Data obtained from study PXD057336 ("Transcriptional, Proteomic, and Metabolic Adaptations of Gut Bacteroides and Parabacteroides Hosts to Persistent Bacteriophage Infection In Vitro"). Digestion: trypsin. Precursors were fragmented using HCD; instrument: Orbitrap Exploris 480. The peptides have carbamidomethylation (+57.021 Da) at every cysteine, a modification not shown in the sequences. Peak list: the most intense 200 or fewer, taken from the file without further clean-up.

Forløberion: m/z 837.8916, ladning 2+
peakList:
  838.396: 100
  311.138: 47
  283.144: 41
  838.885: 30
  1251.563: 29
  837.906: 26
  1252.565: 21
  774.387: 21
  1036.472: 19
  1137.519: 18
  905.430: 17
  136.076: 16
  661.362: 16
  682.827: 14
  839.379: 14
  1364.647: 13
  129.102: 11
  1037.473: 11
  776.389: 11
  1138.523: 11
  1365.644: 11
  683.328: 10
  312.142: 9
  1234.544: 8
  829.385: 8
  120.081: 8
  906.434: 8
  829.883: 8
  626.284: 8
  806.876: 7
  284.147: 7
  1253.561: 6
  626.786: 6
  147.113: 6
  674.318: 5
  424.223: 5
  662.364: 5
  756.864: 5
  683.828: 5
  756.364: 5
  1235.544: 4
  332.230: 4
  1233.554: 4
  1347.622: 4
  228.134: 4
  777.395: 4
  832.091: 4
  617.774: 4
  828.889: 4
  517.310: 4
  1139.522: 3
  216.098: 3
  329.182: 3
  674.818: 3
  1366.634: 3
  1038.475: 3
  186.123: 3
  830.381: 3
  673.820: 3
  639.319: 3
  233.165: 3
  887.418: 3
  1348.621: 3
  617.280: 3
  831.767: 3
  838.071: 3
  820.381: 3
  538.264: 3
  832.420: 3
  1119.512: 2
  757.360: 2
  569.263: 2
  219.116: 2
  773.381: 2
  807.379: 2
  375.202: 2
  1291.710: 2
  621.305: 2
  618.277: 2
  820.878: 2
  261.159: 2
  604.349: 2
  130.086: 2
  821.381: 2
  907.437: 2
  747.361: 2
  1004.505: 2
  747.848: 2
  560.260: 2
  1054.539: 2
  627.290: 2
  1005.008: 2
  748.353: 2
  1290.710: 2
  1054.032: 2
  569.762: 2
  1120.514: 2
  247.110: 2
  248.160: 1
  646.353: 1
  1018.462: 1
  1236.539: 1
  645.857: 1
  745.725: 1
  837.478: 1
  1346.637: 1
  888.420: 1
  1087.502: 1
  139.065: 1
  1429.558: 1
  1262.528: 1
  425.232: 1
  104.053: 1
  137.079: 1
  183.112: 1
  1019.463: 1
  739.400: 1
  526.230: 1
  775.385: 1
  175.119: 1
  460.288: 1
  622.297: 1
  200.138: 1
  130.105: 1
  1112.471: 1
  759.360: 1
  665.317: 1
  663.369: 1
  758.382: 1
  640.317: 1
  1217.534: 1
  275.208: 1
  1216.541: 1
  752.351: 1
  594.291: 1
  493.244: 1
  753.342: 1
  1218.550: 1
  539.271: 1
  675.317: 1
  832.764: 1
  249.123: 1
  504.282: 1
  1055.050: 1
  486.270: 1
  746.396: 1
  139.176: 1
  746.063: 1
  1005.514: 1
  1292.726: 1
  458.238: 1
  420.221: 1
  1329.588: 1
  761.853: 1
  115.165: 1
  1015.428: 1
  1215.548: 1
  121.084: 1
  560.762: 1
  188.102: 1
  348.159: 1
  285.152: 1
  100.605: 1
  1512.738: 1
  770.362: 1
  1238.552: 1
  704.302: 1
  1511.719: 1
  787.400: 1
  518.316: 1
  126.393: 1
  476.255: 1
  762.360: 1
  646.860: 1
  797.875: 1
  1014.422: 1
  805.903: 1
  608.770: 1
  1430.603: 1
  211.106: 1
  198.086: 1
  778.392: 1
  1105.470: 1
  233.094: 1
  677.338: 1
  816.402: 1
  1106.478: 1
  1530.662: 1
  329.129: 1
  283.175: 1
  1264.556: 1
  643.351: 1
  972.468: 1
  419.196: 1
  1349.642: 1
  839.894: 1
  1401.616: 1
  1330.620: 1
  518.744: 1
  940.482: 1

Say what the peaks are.
104.05,M immonium
120.08,F immonium
121.08,F immonium M+1
129.10,y1-H2O
130.09,y1-NH3
130.11,y1-H2O M+1
136.08,Y immonium
137.08,Y immonium M+1
147.11,y1
186.12,internal GK
188.10,internal NT-CO
198.09,internal NT-H2O
200.14,internal IN-CO
216.10,internal NT
228.13,internal IN
233.09,internal TM
233.17,internal FI-CO
261.16,internal FI
275.21,y2
283.14,a2
284.15,a2 M+1
285.15,a2 M+2
311.14,b2
312.14,b2 M+1
329.18,internal INT
332.23,y3
375.20,internal FIN
424.22,b3
460.29,y4
517.31,y5
518.32,y5 M+1
518.74,y10(2+)
538.26,b4
539.27,b4 M+1
560.26,y11-H2O(2+)
560.76,y11-H2O(2+) M+1
569.26,y11(2+)
569.76,y11(2+) M+1
617.28,y12-H2O(2+)
617.77,y12-NH3(2+)
618.28,y12-NH3(2+) M+1
621.31,b5-H2O
626.28,y12(2+)
626.79,y12(2+) M+1
627.29,y12(2+) M+2
639.32,b5
640.32,b5 M+1
643.35,y7-H2O
661.36,y7
662.36,y7 M+1
663.37,y7 M+2
673.82,y13-H2O(2+)
674.32,y13-NH3(2+)
674.82,y13-NH3(2+) M+1
675.32,y13-NH3(2+) M+2
682.83,y13(2+)
683.33,y13(2+) M+1
683.83,y13(2+) M+2
747.36,y14-H2O(2+)
747.85,y14-NH3(2+)
748.35,y14-NH3(2+) M+1
756.36,y14(2+)
756.86,y14(2+) M+1
757.36,y14(2+) M+2
758.38,y8-H2O
759.36,y8-NH3
776.39,y8
777.40,y8 M+1
778.39,y8 M+2
828.89,parent-H2O(2+)
829.39,parent-NH3(2+)
829.88,parent-NH3(2+) M+1
830.38,parent-NH3(2+) M+2
887.42,y9-H2O
888.42,y9-H2O M+1
905.43,y9
906.43,y9 M+1
907.44,y9 M+2
1014.42,b8
1015.43,b8 M+1
1018.46,y10-H2O
1019.46,y10-H2O M+1
1036.47,y10
1037.47,y10 M+1
1038.48,y10 M+2
1119.51,y11-H2O
1120.51,y11-H2O M+1
1137.52,y11
1138.52,y11 M+1
1139.52,y11 M+2
1233.55,y12-H2O
1234.54,y12-NH3
1235.54,y12-NH3 M+1
1236.54,y12-NH3 M+2
1251.56,y12
1252.57,y12 M+1
1253.56,y12 M+2
1346.64,y13-H2O
1347.62,y13-NH3
1348.62,y13-NH3 M+1
1364.65,y13
1365.64,y13 M+1
1511.72,y14

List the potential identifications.
1) YFINTMEDGSGQGKK [99%]

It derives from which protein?
YicC family protein (DWZ32_15665, A0A3E4IKK5, Bacteroides intestinalis), residues 232 to 246; it is shared, with other genes numbering 2.